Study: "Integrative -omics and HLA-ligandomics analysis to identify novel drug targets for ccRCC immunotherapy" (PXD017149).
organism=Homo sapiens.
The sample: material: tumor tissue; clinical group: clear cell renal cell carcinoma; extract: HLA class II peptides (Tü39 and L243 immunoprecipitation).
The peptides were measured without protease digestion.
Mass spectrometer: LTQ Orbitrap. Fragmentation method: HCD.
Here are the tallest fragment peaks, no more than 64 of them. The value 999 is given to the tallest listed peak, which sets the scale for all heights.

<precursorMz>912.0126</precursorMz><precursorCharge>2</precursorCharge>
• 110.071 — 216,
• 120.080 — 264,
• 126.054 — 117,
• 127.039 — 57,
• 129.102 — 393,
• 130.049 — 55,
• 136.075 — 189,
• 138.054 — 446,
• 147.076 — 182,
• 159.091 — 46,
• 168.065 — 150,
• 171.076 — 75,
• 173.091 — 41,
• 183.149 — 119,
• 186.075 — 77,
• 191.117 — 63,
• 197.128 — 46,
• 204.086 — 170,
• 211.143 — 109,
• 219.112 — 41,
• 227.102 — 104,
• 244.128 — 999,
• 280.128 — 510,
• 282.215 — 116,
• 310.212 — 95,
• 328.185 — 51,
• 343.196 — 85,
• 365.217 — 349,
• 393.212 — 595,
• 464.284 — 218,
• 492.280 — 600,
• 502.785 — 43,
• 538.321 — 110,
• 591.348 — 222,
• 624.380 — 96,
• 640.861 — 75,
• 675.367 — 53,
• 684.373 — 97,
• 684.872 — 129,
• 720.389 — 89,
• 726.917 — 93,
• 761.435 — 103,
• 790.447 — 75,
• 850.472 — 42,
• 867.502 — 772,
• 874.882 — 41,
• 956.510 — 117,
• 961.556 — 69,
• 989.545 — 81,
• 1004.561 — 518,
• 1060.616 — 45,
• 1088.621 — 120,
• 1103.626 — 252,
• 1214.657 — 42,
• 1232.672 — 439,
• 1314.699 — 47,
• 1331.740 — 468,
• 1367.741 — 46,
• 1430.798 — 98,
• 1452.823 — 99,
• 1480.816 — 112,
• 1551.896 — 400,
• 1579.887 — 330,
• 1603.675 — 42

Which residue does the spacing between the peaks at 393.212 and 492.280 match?
Measured gap 99.068 versus residue mass 99.068: a match to valine (V).

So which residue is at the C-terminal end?
Glutamine, i.e. Q.

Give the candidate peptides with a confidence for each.
#1 [-17.0265]-QAPLVVEVHPARSIVPQ, probability 99%

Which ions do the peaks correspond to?
110.071  H immonium
130.049  y1-NH3
147.076  y1
183.149  internal-PL-CO
197.128  internal-VP
211.143  internal-PL
227.102  y2-NH3
244.128  y2
280.128  b3
310.212  internal-PLV
328.185  internal-VVE
343.196  y3
365.217  a4
393.212  b4
464.284  a5
492.280  b5
502.785  y9 2+
538.321  internal-PLVVE
591.348  b6
624.380  internal-PARSIV
640.861  b12 2+
675.367  b13-H2O 2+
684.373  b13 2+
684.872  b13 2+ 13C
720.389  b7
790.447  b15 2+
850.472  y8-NH3
867.502  y8
956.510  b9
1004.561  y9
1103.626  y10
1214.657  y11-H2O
1232.672  y11
1314.699  y12-NH3
1331.740  y12
1367.741  b13
1430.798  y13
1452.823  a14
1480.816  b14
1551.896  a15
1579.887  b15

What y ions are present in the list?
y1, y2, y3, y8, y9, y10, y11, y12 and y13.